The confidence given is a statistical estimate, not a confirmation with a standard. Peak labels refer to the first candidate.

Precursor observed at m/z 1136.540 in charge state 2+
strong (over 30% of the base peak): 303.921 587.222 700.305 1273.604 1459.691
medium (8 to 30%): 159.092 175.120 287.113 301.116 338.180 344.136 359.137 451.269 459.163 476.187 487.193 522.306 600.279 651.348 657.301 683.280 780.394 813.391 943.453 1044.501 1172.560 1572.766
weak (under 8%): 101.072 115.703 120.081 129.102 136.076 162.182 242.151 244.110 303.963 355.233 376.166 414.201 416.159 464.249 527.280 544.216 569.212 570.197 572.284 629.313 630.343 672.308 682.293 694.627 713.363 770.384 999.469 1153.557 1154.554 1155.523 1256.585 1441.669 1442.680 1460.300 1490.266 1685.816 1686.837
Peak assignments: imm. Q = 101.072, imm. Y = 136.076, imm. W = 159.092, y1 = 175.120, internal-QL = 242.151, internal-WG = 244.110, b2 = 287.113, internal-GDQ = 301.116, y2 = 338.180, b3 = 344.136, internal-QLI = 355.233, internal-WGD = 359.137, internal-GDQL = 414.201, y3 = 451.269, b4 = 459.163, internal-WGDQ = 487.193, y4 = 522.306, b5-H2O = 569.212, b5-NH3 = 570.197, b5 = 587.222, y5 = 651.348, a6 = 672.308, b6-H2O = 682.293, b6-NH3 = 683.280, b6 = 700.305, y6 = 780.394, b7 = 813.391, y7 = 943.453, b8 = 999.469, y8 = 1044.501, y9-H2O = 1154.554, y9-NH3 = 1155.523, y9 = 1172.560, y10-NH3 = 1256.585, y10 = 1273.604, y11-H2O = 1441.669, y11-H2O isotope = 1442.680, y11 = 1459.691, y12 = 1572.766
Proposed sequence: [+43.0058]-GWGDQLIWTQTYEEALYR
Assignment confidence: highly likely, 85%
Also possible: none
Mods: carbamylation on the N-terminus
Calculated monoisotopic mass: 2271.0596 Da
Explained intensity: 81%
Bonds covered: 16 of 17
Species: Mus musculus
Residues whose order the peaks leave open: G1-W2

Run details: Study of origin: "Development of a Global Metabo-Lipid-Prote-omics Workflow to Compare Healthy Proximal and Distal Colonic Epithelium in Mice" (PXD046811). Species sampled: Mus musculus. Sample conditions: genotype: wild type; health: healthy. The proteins were cleaved with trypsin. For these measurements the instrument was Q Exactive HF-X and fragmentation was done by HCD.